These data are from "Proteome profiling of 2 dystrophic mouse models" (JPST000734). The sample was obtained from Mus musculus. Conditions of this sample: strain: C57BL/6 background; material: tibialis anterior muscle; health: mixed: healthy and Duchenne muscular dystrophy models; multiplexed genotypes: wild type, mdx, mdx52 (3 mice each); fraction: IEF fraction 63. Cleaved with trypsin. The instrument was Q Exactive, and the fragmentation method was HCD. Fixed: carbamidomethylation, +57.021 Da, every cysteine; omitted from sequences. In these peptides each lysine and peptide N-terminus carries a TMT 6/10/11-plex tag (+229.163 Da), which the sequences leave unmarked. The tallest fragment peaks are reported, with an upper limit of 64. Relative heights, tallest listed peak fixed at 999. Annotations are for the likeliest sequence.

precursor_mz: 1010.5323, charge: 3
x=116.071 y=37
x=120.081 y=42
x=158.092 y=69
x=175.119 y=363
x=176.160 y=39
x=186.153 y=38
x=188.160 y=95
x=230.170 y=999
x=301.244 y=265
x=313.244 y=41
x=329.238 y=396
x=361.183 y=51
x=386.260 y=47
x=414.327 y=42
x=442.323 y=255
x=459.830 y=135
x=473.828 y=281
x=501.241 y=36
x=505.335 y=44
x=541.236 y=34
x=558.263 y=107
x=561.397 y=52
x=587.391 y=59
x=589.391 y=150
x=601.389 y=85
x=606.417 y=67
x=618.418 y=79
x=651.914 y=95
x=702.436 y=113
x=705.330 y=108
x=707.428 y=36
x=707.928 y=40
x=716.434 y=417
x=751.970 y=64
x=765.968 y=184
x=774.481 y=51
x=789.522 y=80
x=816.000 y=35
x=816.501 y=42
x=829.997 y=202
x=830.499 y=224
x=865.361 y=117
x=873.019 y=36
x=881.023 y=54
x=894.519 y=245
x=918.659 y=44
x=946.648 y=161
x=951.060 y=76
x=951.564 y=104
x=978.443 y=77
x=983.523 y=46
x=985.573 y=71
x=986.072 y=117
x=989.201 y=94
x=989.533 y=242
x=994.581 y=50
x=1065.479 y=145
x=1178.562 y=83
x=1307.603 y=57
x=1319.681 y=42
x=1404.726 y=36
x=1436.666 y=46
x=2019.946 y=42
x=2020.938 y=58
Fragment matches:
- y1 +R, 175.119
- y3 +AD, 361.183
- b1 +V, 329.238
- b2 +L, 442.323
- b3 +F, 589.391
- b4 +K, 946.648
- b4^2, 473.828
- b7^2 +PGT, 601.389
- b8^2 +T, 651.914
- b9^2 +E, 716.434
- b10^2 +V, 765.968
- b11^2 +Q, 829.997
- b12^2 +E, 894.519
- b13^2 +L, 951.060
- b14^2 +S, 994.581
- y1-NH3, 158.092
- y5-CH4SO, 501.241
- y6-CH4SO, 558.263
- y7-CH4SO, 705.330
- y8-CH4SO, 865.361
- y9-CH4SO, 978.443
- y10-CH4SO, 1065.479
- y11-CH4SO, 1178.562
- y12-CH4SO, 1307.603
- y19-CH4SO, 2019.946
- b9-H2O^2, 707.428
- b9-NH3^2, 707.928
- b14-H2O^2, 985.573
- b14-NH3^2, 986.072
- a1, 301.244
- a2, 414.327
- a3, 561.397
- a4, 918.659
- prec-CH4SO^3, 989.201
- int(FK), 505.335
- int(LFK), 618.418
- imm. F, 120.081
- cleaved tag, 230.170
- b11^2 13C, 830.499
- b13^2 13C, 951.564
- prec-CH4SO^3 13C, 989.533
- y19-CH4SO 13C, 2020.938
Top hit: VLFKPGTTEVQELSLCFGGM[+15.9949]ADR, near certain, 99%
Molecular formula: C128[13C]8H219N31[15N]2O40S2
Mass error: -0.6 ppm
Share of listed intensity explained: 84%
Protein's organism: Mus musculus
Measured neutral mass: 3028.575 Da
Order not fixed by the main ion series: P5-T7, L15-M20, A21-D22